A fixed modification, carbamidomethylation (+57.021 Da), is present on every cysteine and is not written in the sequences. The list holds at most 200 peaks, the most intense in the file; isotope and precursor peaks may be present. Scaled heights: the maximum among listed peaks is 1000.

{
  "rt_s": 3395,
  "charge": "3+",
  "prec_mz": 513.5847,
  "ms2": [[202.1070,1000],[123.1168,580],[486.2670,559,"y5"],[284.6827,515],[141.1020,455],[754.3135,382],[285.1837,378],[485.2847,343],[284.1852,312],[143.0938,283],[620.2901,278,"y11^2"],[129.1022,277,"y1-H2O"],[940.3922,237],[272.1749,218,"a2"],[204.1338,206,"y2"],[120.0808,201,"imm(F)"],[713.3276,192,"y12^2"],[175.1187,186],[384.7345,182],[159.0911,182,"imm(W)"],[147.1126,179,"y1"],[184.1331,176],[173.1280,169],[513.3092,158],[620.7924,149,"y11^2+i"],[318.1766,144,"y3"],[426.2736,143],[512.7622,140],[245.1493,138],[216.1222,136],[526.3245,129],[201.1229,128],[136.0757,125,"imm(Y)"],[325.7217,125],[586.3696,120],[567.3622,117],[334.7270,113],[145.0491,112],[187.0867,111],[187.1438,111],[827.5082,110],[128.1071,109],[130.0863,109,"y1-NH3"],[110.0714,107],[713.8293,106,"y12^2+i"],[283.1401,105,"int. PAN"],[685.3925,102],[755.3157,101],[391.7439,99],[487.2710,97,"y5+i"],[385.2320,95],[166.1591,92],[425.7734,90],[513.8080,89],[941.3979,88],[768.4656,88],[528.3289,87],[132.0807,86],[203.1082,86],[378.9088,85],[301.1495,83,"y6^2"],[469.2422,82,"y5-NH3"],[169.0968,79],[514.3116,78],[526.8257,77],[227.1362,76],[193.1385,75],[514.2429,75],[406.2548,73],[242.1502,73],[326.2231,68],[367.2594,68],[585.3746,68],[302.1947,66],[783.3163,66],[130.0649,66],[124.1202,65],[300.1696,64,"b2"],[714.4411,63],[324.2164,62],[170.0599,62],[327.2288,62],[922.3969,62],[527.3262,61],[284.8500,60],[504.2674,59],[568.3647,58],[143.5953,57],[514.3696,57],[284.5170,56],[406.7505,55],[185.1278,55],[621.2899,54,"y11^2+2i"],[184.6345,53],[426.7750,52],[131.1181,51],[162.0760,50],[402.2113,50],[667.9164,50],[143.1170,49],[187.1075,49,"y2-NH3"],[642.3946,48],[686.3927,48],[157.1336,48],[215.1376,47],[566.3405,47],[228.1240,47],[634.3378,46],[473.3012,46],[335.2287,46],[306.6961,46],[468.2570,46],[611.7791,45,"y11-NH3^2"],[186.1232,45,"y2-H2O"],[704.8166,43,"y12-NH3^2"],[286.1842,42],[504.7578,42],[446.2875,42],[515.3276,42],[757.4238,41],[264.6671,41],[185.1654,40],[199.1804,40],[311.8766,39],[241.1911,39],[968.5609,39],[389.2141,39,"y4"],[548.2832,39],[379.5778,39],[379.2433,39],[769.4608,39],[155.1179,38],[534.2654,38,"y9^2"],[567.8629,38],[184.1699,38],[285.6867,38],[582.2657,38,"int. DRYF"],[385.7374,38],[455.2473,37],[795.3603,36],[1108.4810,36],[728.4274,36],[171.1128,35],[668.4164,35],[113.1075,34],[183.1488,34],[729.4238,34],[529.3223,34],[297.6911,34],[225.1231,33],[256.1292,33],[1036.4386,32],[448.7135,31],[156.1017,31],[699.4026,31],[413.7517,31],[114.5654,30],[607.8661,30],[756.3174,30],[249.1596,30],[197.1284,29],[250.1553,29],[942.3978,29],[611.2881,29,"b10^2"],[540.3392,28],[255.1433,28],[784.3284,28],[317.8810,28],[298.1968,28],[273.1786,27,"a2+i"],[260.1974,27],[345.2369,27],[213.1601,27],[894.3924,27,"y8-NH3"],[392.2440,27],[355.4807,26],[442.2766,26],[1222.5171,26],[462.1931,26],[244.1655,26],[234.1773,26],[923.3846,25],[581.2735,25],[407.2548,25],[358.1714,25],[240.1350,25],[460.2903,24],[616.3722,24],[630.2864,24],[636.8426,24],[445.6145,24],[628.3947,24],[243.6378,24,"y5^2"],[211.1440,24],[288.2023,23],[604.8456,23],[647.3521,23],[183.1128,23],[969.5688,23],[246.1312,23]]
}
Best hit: LWGDRYFDPANGK
Reliability: high
Theoretical neutral mass: 1537.7314 Da | Intensity explained: 22% | Neutral mass: 1537.732 Da | Stretches of unproven order: G3-D4, R5-F7

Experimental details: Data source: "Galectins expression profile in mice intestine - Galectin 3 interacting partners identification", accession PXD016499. Material from Mus musculus was analysed. Sample conditions: strain: C57BL/6; material: jejunum enterocytes. Enzyme: trypsin. These are HCD spectra.